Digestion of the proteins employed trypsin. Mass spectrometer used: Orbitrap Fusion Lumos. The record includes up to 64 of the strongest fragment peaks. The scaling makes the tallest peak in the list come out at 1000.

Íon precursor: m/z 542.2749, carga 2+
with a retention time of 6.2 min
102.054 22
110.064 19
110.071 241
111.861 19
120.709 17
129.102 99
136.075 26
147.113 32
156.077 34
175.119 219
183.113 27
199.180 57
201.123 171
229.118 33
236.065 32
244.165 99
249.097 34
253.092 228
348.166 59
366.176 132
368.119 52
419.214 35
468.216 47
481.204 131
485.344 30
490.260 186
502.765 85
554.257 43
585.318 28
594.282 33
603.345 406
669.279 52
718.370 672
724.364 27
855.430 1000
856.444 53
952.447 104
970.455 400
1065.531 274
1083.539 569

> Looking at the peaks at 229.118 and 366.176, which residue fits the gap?
The peaks are 137.058 apart, matching histidine (H) with residue mass 137.059.

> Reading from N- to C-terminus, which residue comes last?
R, arginine.

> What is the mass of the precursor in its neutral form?
The value is 1082.535 Da, the product of (m/z − 1.00728) and 2.

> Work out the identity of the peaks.
y7 855.430
y6 718.370
parent 1083.539
y5 603.345
y8 970.455
imm H 110.071
DH internal 253.092
y1 175.119
y4 490.260
a2 201.123
b3 366.176
b4 481.204
y8-H2O 952.447
b3-H2O 348.166
DHD internal 368.119
y7-H2O^2+ 419.214
b2 229.118
b5 594.282

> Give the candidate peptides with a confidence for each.
LDHDLSLDR
Probability correct: 0.99
Lower-ranked matches: none close

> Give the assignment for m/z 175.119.
m/z 175.119 is assigned as y1, that is, the last residue (R), charge 1+.